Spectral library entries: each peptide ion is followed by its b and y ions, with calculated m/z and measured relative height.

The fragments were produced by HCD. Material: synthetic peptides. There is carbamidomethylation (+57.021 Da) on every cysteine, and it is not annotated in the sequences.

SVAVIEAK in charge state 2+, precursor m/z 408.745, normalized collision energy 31
    [630.382,100] (y6+)
    [187.108,41] (b2+)
    [460.277,32] (y4+)
    [218.150,22] (y2+)
    [147.113,22] (y1+)
    [559.345,18] (y5+)
    [347.193,16] (y3+)
    [258.145,12] (b3+)
    [357.213,2] (b4+)

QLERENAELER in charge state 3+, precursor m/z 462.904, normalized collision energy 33
    [417.246,100] (y3+)
    [573.281,90] (y9++)
    [175.119,59] (y1+)
    [546.288,54] (y4+)
    [629.823,45] (y10++)
    [304.162,32] (y2+)
    [508.760,26] (y8++)
    [617.325,26] (y5+)
    [731.368,7] (y6+)
    [860.411,6] (y7+)
    [209.126,4] (y3++)
    [656.336,3] (b5+)
    [606.796,3] (b10++)
    [242.150,2] (b2+)
    [309.166,1] (y5++)
    [527.294,1] (b4+)
    [421.212,1] (b7++)
    [542.275,1] (b9++)
    [371.193,1] (b3+)
    [385.693,1] (b6++)
    [841.416,1] (b7+)

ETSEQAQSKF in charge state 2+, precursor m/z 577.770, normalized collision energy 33
    [580.309,100] (y5+)
    [924.442,85] (y8+)
    [381.213,83] (y3+)
    [294.181,56] (y2+)
    [708.367,54] (y6+)
    [509.272,39] (y4+)
    [166.086,39] (y1+)
    [231.098,29] (b2+)
    [837.410,27] (y7+)
    [1025.490,8] (y9+)
    [318.130,5] (b3+)
    [575.231,5] (b5+)
    [646.268,4] (b6+)
    [354.687,4] (y6++)
    [447.172,4] (b4+)
    [462.725,4] (y8++)
    [495.230,3] (b9++)
    [513.249,2] (y9++)
    [774.326,2] (b7+)

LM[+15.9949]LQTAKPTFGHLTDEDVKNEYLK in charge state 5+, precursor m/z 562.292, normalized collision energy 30
    [447.258,100] (y7++)
    [669.334,47] (y17+++)
    [666.346,39] (y5+)
    [147.113,38] (y1+)
    [674.354,38] (b6+)
    [261.127,32] (b2+)
    [677.330,31] (y11++)
    [733.872,22] (y12++)
    [794.441,20] (y6+)
    [712.032,19] (y18+++)
    [769.394,19] (y20+++)
    [397.724,17] (y6++)
    [1003.497,13] (y17++)
    [569.293,12] (y9++)
    [603.317,12] (b5+)
    [812.080,11] (y21+++)
    [260.197,11] (y2+)
    [535.270,9] (y13+++)
    [626.806,9] (y10++)
    [638.980,8] (b17+++)
    [671.353,8] (b12++)
    [423.260,7] (y3+)
    [504.772,7] (y8++)
    [554.277,7] (y14+++)
    [552.303,6] (y4+)
    [374.211,6] (b3+)
    [447.904,6] (b12+++)

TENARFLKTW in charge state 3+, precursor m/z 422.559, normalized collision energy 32
    [306.145,100] (y2+)
    [205.097,97] (y1+)
    [518.290,41] (y8++)
    [480.767,39] (b8++)
    [582.812,35] (y9++)
    [231.098,23] (b2+)
    [434.240,17] (y3+)
    [461.269,15] (y7++)
    [960.526,9] (b8+)
    [850.493,9] (y6+)
    [572.279,7] (b5+)
    [425.750,5] (y6++)
    [921.531,3] (y7+)
    [547.324,2] (y4+)
    [345.140,2] (b3+)
    [694.392,2] (y5+)
    [531.291,2] (b9++)
    [1035.573,2] (y8+)
    [719.347,2] (b6+)

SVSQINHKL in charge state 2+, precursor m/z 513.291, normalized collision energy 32
    [839.473,100] (y7+)
    [187.108,54] (b2+)
    [420.240,46] (y7++)
    [624.383,27] (y5+)
    [511.299,25] (y4+)
    [397.256,21] (y3+)
    [260.197,14] (y2+)
    [752.441,7] (y6+)
    [274.140,7] (b3+)
    [469.775,5] (y8++)
    [402.198,3] (b4+)
    [376.724,3] (y6++)
    [447.743,2] (b8++)
    [132.102,2] (y1+)
    [515.282,1] (b5+)
    [766.384,1] (b7+)
    [894.479,1] (b8+)
    [938.542,1] (y8+)
    [629.325,1] (b6+)

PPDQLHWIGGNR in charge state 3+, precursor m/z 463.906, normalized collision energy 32
    [403.205,100] (y4+)
    [516.289,91] (y5+)
    [702.368,81] (y6+)
    [688.341,55] (b6+)
    [646.828,48] (y11++)
    [839.427,40] (y7+)
    [551.277,28] (b10++)
    [551.282,28] (b5+)
    [438.198,18] (b4+)
    [420.217,15] (y7++)
    [344.674,15] (b6++)
    [175.119,15] (y1+)
    [598.302,15] (y10++)
    [437.714,14] (b7++)
    [952.511,9] (y8+)
    [346.183,7] (y3+)
    [540.789,4] (y9++)
    [310.140,4] (b3+)
    [874.421,3] (b7+)
    [476.759,3] (y8++)
    [1195.597,2] (y10+)
    [1080.570,2] (y9+)
    [289.162,2] (y2+)
    [195.113,1] (b2+)
    [522.767,1] (b9++)
    [351.688,1] (y6++)

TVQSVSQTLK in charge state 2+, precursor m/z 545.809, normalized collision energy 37
    [576.335,100] (y5+)
    [762.436,75] (y7+)
    [201.123,68] (b2+)
    [147.113,66] (y1+)
    [361.245,36] (y3+)
    [675.404,30] (y6+)
    [890.494,28] (y8+)
    [260.197,26] (y2+)
    [329.182,13] (b3+)
    [489.303,11] (y4+)
    [831.421,5] (b8+)
    [416.214,3] (b4+)

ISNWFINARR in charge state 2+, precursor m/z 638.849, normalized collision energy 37
    [175.119,100] (y1+)
    [582.307,59] (y9++)
    [776.453,30] (y6+)
    [538.791,28] (y8++)
    [629.384,25] (y5+)
    [481.770,24] (y7++)
    [315.166,22] (b3+)
    [201.123,16] (b2+)
    [516.300,13] (y4+)
    [962.532,13] (y7+)
    [1102.579,12] (b9+)
    [1163.607,12] (y9+)
    [501.246,10] (b4+)
    [388.730,10] (y6++)
    [1076.575,8] (y8+)
    [648.314,6] (b5+)
    [402.257,5] (y3+)

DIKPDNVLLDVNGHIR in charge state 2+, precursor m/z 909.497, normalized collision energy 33
    [1461.781,100] (y13+)
    [1036.590,38] (y9+)
    [795.442,34] (y14++)
    [695.395,27] (y6+)
    [923.506,25] (y8+)
    [810.422,24] (y7+)
    [731.394,17] (y13++)
    [1249.701,15] (y11+)
    [1135.658,9] (y10+)
    [175.119,9] (y1+)
    [596.326,8] (y5+)
    [1364.728,6] (y12+)
    [482.283,5] (y4+)
    [851.984,5] (y15++)
    [569.293,4] (b5+)
    [425.262,3] (y3+)
    [782.404,3] (b7+)
    [229.118,3] (b2+)
    [625.354,2] (y11++)
    [288.203,2] (y2+)
    [1123.599,2] (b10+)

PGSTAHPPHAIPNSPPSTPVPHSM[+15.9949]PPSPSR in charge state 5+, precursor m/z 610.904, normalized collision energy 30
    [562.947,100] (y16+++)
    [795.391,98] (y15++)
    [477.233,90] (b10++)
    [533.775,87] (b11++)
    [554.764,84] (y10++)
    [1066.543,65] (b11+)
    [682.839,46] (b14++)
    [652.824,41] (y12++)
    [1108.520,39] (y10+)
    [640.341,39] (y6+)
    [551.257,34] (b6+)
    [639.323,29] (b13++)
    [441.714,28] (b9++)
    [843.917,21] (y16++)
    [746.864,19] (y14++)
    [455.562,18] (b14+++)
    [703.348,18] (y13++)
    [874.409,13] (y8+)
    [953.459,12] (b10+)
    [320.674,10] (y6++)
    [506.237,9] (y9++)
    [530.596,8] (y15+++)
    [787.377,8] (y7+)
    [426.551,8] (b13+++)
    [882.422,6] (b9+)
    [543.289,6] (y5+)
    [435.552,5] (y12+++)
    [446.236,3] (y4+)
    [487.913,3] (b15+++)
    [745.363,3] (b8+)
    [604.298,3] (y11++)
    [582.301,3] (b12++)
    [155.081,2] (b2+)
    [1304.642,2] (y12+)
    [414.198,2] (b5+)
    [1011.468,2] (y9+)
    [359.204,2] (y3+)
    [276.132,2] (b6++)
    [242.114,2] (b3+)
    [356.186,2] (b11+++)
    [175.119,2] (y1+)

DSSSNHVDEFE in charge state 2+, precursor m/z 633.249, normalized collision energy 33
    [148.060,100] (y1+)
    [971.370,65] (b9+)
    [295.129,47] (y2+)
    [842.328,34] (b8+)
    [628.232,28] (b6+)
    [727.301,25] (b7+)
    [203.066,14] (b2+)
    [1118.438,8] (b10+)
    [1063.433,5] (y9+)
    [976.401,2] (y8+)
    [889.369,1] (y7+)

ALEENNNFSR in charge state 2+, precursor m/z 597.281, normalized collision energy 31
    [1009.433,100] (y8+)
    [880.391,75] (y7+)
    [185.128,71] (b2+)
    [751.348,53] (y6+)
    [262.151,25] (y2+)
    [637.305,24] (y5+)
    [409.219,21] (y3+)
    [523.262,20] (y4+)
    [314.171,12] (b3+)
    [175.119,12] (y1+)
    [561.762,4] (y9++)
    [443.214,3] (b4+)
    [376.178,2] (y6++)
    [505.220,2] (y8++)
    [1122.517,1] (y9+)
    [557.257,1] (b5+)
    [440.699,1] (y7++)
    [671.299,1] (b6+)
    [785.342,1] (b7+)
    [932.411,1] (b8+)
    [319.156,1] (y5++)

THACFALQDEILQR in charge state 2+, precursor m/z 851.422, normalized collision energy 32
    [239.114,100] (b2+)
    [1463.731,52] (y12+)
    [310.151,46] (b3+)
    [1392.694,37] (y11+)
    [1085.595,34] (y9+)
    [1014.558,27] (y8+)
    [1232.663,25] (y10+)
    [901.474,23] (y7+)
    [658.388,22] (y5+)
    [800.899,22] (y13++)
    [801.371,17] (b7+)
    [470.182,17] (b4+)
    [688.287,15] (b6+)
    [773.415,14] (y6+)
    [175.119,11] (y1+)
    [529.346,10] (y4+)
    [617.250,10] (b5+)
    [416.262,9] (y3+)
    [303.178,6] (y2+)
    [929.430,4] (b8+)
    [1173.499,3] (b10+)
    [1286.583,3] (b11+)
    [1044.457,3] (b9+)
    [1399.667,1] (b12+)